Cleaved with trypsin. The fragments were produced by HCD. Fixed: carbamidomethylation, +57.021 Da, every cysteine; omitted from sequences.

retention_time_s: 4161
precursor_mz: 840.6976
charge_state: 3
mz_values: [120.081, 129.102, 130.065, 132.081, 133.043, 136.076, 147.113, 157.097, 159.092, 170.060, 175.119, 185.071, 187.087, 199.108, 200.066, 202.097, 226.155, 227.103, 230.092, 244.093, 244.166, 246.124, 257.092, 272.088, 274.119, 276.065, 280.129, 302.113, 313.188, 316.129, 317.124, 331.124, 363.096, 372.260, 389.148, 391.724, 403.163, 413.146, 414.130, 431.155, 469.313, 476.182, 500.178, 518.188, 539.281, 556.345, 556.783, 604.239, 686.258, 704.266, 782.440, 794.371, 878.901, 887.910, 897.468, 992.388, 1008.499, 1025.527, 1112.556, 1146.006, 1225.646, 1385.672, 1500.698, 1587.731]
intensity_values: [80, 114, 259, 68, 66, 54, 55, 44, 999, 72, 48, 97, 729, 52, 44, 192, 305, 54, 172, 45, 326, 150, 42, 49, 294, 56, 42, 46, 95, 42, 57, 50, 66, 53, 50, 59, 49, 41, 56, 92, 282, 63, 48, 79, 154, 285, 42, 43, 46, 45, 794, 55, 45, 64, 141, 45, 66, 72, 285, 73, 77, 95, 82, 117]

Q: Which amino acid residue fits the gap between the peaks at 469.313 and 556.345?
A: The residue matching the gap of 87.032 is serine (S), residue mass 87.032.

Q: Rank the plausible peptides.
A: (carb)-WSWEDWSDCLSQDPESPKPK
Estimated confidence: very strong, 99%
Other candidates: none found

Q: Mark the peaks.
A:
imm W 159.09
y7 782.44
y2 244.17
y2-H2O 226.16
internal SW 274.12
y10 1112.56
y5 556.35
y4 469.31
a1 202.10
b1 230.09
internal PESPK 539.28
internal SW-CO 246.12
y8 897.47
y14 1587.73
y1-H2O 129.10
y12 1385.67
internal SPK 313.19
internal WED 431.16
y13 1500.70
internal SWED 518.19
y11 1225.65
y19^2 1146.01
y9 1025.53
internal SDC 363.10
imm C(cam) 133.04
y9-NH3 1008.50
internal SDCL 476.18
y7^2 391.72
b2 317.12
internal DC 276.07
y14^2 794.37
y1 147.11
internal PE 227.10
y3 372.26
internal PE-CO 199.11
internal SQD 331.12
internal DWS 389.15
internal SWE 403.16
internal DW 302.11
y15-NH3^2 878.90
internal QD 244.09
internal WE 316.13
y10^2 556.78
internal WED-H2O 413.15

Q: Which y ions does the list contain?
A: y1, y2, y3, y4, y5, y7, y8, y9, y10, y11, y12, y13, y14 and y19.